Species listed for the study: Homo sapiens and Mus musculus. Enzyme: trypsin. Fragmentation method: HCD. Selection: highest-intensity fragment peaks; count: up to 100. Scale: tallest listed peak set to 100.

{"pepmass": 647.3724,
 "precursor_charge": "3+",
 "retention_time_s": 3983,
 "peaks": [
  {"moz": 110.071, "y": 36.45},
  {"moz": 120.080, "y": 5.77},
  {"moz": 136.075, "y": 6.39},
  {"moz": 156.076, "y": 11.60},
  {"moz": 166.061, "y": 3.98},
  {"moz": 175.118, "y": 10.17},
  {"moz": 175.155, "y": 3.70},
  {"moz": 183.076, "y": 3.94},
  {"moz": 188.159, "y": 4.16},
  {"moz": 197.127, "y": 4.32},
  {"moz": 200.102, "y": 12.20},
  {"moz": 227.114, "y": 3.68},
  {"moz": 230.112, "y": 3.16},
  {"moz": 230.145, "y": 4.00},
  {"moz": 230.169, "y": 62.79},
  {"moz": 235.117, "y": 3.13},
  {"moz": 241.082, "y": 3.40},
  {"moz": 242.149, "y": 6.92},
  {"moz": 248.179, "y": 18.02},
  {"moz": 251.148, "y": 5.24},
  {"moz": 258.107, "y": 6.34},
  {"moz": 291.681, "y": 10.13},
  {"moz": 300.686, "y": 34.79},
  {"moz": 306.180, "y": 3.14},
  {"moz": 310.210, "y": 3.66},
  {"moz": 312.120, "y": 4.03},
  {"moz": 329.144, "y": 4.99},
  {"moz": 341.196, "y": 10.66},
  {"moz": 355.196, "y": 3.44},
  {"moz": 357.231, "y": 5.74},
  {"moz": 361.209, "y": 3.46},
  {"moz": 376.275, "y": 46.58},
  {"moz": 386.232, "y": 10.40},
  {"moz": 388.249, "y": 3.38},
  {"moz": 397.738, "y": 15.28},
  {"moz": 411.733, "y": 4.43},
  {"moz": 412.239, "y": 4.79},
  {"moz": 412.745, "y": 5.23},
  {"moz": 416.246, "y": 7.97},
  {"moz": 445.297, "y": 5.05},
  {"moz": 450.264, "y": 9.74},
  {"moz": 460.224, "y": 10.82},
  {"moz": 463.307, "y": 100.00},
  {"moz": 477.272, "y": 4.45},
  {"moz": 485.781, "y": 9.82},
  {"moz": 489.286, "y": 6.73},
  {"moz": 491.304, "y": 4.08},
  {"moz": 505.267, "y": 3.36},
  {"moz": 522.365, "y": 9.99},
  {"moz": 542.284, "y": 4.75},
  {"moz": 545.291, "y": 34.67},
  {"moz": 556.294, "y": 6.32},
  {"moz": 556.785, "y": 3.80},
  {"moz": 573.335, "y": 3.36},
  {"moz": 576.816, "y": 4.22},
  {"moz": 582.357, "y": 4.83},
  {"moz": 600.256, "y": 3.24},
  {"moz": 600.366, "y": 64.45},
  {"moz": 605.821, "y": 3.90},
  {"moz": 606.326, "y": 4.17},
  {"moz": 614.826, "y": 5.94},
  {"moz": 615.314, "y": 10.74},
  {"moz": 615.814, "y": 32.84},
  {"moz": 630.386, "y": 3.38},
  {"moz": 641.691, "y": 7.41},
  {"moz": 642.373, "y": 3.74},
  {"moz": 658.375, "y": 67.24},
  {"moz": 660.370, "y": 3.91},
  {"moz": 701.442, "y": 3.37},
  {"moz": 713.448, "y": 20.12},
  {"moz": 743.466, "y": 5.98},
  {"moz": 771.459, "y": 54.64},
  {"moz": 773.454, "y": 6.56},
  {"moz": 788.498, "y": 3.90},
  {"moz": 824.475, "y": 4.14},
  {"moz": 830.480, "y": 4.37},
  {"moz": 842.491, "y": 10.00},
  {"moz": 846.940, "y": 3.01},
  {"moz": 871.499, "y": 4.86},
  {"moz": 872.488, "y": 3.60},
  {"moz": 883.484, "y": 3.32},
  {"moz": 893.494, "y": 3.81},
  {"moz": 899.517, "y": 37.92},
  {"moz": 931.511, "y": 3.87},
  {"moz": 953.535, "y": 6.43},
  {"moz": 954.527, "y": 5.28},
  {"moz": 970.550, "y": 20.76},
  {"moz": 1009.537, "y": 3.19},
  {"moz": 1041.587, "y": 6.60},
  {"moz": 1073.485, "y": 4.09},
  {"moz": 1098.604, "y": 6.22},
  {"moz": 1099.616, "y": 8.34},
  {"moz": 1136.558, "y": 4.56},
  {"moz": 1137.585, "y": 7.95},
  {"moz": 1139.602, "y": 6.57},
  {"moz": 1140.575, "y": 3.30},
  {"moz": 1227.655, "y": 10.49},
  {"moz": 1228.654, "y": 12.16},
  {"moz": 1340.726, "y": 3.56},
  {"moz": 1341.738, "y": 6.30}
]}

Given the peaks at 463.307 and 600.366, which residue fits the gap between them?
A gap of 137.059 fits histidine (H), residue mass 137.059.

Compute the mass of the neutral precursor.
1939.095 Da, i.e. (m/z − 1.00728) × 3.

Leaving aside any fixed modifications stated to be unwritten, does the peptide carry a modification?
Yes, this peptide carries a TMT 6/10/11-plex tag on the N-terminus and a TMT 6/10/11-plex tag on K12.

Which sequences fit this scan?
(tmt)-WELIQAQELHSK(tmt)
How sure: 99%
Not ruled out: none close

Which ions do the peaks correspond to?
463.307 y_2 | 658.375 b_3 | 600.366 y_3 | 230.169 cleaved tag | 771.459 b_4 | 376.275 y_1 | 899.517 b_5 | 110.071 imm H | 300.686 y_3++ | 545.291 b_2 | 970.550 b_6 | 713.448 y_4 | 200.102 QA internal | 1228.654 b_8 M+1 | 1227.655 b_8 | 291.681 y_3-H2O++ | 842.491 y_5 | 485.781 y_6++ | 1099.616 b_7 M+1 | 416.246 b_1 | 641.691 precursor-NH3+++ | 242.149 IQ internal | 1041.587 y_7 | 953.535 b_6-NH3 | 258.107 QE internal | 1098.604 b_7 | 743.466 a_4 | 357.231 y_4++ | 251.148 LH internal | 412.745 y_5-H2O++ | 445.297 y_2-H2O | 329.144 AQE internal | 582.357 y_3-H2O | 576.816 y_8-NH3++ | 824.475 y_5-H2O | 388.249 a_1 | 630.386 a_3 | 230.112 QE-CO internal

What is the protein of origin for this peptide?
Nesprin-2 (Syne2, Q6ZWQ0, Mus musculus), residues 6520 to 6531.

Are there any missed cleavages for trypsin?
Count: 0.